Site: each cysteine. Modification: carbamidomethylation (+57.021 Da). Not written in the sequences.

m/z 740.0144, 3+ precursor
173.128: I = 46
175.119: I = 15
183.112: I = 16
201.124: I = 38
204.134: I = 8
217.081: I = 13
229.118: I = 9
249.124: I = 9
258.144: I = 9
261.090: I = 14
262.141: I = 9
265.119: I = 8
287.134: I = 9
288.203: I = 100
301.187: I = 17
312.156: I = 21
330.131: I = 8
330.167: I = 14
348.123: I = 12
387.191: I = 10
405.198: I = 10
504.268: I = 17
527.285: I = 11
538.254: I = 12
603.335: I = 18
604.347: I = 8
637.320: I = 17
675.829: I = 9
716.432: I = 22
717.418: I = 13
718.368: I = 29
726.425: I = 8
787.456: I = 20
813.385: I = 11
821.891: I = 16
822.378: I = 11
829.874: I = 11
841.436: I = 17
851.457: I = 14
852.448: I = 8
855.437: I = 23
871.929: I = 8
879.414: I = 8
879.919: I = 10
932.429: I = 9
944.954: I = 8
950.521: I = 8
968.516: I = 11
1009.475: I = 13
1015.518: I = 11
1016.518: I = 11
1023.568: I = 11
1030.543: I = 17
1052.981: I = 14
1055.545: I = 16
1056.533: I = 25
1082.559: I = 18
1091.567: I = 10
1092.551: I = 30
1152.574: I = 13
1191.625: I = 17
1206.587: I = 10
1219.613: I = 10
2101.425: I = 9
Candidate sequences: {"ISEMVEYM(+15.99)HNLHSEVDIR": "leaning, 70%", "ISEM(+15.99)VEYMHNLHSEVDIR": "doubtful, 25%"}
Species: Anaerostipes caccae
Neutral mass: 2217.021 Da
Peak identities for the leading candidate:
- y1, 175.119
- y2, 288.203
- y6, 718.368
- y7, 855.437
- y8, 968.516
- y9, 1082.559
- y10, 1219.613
- y13^2, 829.874
- y14^2, 879.414
- y15^2, 944.954
- y16^2, 1009.475
- y17^2, 1052.981
- b2, 201.124
- b3, 330.167
- y8-H2O, 950.521
- b2-H2O, 183.112
- b3-H2O, 312.156
- a2, 173.128
- internal SE, 217.081
- internal VE, 229.118
- internal EM, 261.090
- internal SEM, 348.123
- y14^2 M+1, 879.919
Another precursor seems to contribute: KAINEGLDVDMDQAIVVEEK/3 at m/z 739.38, with y3 405.198, y4 504.268, y5 603.335, y7 787.456, b8 841.436, y9 1030.543

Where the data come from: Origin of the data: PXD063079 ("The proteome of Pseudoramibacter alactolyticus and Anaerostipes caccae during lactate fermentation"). Species in the dataset: Anaerostipes caccae and Pseudoramibacter alactolyticus. Recorded for this sample: material: cells; time: mid-exponential phase. The protease used was trypsin. Instrument = Q Exactive; fragmentation = HCD.